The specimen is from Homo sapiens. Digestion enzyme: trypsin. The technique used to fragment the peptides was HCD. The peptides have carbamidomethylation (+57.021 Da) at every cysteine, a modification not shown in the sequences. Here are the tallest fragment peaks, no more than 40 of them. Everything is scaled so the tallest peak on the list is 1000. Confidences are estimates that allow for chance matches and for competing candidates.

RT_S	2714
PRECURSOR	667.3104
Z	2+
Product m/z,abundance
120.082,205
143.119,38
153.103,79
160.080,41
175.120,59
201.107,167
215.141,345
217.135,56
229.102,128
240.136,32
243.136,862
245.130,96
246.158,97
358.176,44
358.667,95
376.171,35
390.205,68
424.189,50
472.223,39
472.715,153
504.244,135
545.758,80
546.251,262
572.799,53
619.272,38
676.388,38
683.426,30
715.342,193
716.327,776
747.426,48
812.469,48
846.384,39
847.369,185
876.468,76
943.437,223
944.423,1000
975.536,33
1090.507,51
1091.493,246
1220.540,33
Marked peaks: y(8) 944.423 | b(2) 243.136 | y(6) 716.327 | a(2) 215.141 | y(9)²⁺ 546.251 | y(9) 1091.493 | imm(F) 120.082 | y(7) 847.369 | internal PM-CO 201.107 | y(8)²⁺ 472.715 | y(4) 504.244 | internal PM 229.102 | y(2) 246.158 | internal FP 245.130 | y(6)²⁺ 358.667 | b(3) 390.205 | y(1) 175.120 | internal FP-CO 217.135 | y(7)²⁺ 424.189 | y(3)-NH3 358.176 | y(5) 619.272 | internal FPM 376.171 | y(10) 1220.540
Peptide call: IEFPMPN[+0.9840]EEAR, probability 0.99
Modified residues: deamidation on N7
Molecular formula: C58H88N14O20S
Cleavages seen: 9 of 10
Protein match: 26S proteasome regulatory subunit 6A (PSMC3, P17980)
Neutral mass: 1332.606 Da
Order taken from the database: none